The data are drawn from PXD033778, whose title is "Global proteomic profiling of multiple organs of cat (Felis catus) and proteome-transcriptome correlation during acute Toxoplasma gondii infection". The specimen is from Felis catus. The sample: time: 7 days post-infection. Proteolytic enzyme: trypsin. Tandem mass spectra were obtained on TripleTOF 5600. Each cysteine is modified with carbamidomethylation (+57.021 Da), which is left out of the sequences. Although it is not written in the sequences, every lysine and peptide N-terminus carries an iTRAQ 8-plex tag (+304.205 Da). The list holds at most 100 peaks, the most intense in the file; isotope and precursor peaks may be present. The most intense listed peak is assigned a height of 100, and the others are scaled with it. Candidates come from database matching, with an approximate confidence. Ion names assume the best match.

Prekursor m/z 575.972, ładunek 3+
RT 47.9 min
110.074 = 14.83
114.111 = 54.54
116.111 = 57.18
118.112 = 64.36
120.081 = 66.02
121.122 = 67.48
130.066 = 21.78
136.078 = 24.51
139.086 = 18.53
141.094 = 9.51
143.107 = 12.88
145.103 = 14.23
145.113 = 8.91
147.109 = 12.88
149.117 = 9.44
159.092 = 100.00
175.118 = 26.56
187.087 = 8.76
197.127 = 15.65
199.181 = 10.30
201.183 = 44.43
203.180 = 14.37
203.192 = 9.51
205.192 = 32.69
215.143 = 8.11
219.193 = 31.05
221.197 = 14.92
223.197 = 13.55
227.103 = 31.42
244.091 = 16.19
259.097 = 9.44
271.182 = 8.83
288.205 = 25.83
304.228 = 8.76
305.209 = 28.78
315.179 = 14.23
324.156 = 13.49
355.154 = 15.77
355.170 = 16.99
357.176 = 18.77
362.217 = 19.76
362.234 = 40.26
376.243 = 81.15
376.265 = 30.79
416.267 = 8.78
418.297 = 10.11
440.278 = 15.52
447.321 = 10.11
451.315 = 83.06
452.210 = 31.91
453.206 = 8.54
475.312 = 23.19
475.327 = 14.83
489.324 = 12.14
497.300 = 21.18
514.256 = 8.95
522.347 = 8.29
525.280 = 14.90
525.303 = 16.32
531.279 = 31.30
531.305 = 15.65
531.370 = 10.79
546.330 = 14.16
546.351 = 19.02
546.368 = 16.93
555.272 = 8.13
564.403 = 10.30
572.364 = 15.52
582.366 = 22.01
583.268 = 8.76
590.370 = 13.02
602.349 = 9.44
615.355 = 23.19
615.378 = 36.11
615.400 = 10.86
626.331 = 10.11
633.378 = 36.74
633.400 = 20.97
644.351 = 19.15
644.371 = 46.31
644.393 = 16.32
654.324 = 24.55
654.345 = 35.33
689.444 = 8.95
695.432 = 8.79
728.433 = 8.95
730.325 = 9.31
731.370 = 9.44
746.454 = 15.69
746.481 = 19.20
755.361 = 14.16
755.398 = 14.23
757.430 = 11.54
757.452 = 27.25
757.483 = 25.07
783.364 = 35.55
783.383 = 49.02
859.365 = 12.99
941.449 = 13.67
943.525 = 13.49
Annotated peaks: tag reporter 114.111; tag reporter 116.111; tag reporter 118.112; tag reporter 121.122; imm(Y) 136.078; imm(W) 159.092; y1 175.118; y2 288.205; internal LNE 357.176; b1 362.234; a2 497.300; y4-NH3 514.256; b2 525.303; y4 531.279; y5 644.371; b3 654.345; y6 757.452; b4 783.383; y7 943.525
Top hit: GYEEWLLNEIR (prob. 99%)
Precursor neutral mass: 1724.894 Da